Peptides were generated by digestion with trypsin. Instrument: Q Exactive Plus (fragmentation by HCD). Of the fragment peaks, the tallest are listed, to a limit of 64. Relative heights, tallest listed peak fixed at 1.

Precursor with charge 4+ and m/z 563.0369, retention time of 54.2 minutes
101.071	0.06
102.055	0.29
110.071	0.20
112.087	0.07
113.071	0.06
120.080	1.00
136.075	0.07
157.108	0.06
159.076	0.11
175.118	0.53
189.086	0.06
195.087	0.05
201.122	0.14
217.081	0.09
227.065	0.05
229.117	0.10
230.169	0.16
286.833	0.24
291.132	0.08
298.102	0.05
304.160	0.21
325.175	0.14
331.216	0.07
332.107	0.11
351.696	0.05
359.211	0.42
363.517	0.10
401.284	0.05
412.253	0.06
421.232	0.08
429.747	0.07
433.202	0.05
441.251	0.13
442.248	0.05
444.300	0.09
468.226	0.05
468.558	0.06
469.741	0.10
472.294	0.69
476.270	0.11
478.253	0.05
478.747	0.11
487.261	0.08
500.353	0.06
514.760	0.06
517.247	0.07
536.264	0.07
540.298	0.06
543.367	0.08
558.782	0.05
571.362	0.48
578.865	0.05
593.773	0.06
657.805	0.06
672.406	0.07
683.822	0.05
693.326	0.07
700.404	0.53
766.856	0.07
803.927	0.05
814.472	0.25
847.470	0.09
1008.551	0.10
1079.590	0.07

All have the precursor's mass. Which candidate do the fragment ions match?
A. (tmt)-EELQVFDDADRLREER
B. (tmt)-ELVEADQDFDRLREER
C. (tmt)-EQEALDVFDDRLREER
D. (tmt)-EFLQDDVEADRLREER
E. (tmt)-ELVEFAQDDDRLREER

E, which is (tmt)-ELVEFAQDDDRLREER.

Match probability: 0.99
Peak identities: 120.080 = immonium F; 472.294 = b2; 700.404 = b4; 175.118 = y1; 571.362 = b3; 359.211 = b1; 102.055 = immonium E; 286.833 = y6³⁺; 304.160 = y2; 230.169 = cleaved tag; 201.122 = int(VE-CO); 325.175 = y7³⁺; 478.747 = y7-NH3²⁺; 363.517 = y8³⁺; 229.117 = int(VE); 847.470 = b5; 444.300 = a2; 487.261 = y7²⁺; 543.367 = a3; 421.232 = y6-NH3²⁺; 517.247 = y12³⁺; 429.747 = y6²⁺; 672.406 = a4; 331.216 = a1; 766.856 = y12-NH3²⁺; 112.087 = immonium R-NH3; 693.326 = y11-NH3²⁺; 536.264 = y8-NH3²⁺; 157.108 = y1-H2O; 468.558 = y11³⁺ isotope; 593.773 = y9-NH3²⁺; 101.071 = immonium Q; 657.805 = y10-NH3²⁺; 478.253 = y7-H2O²⁺; 433.202 = y3; 558.782 = p-NH3⁴⁺; 468.226 = y11³⁺; 351.696 = y5²⁺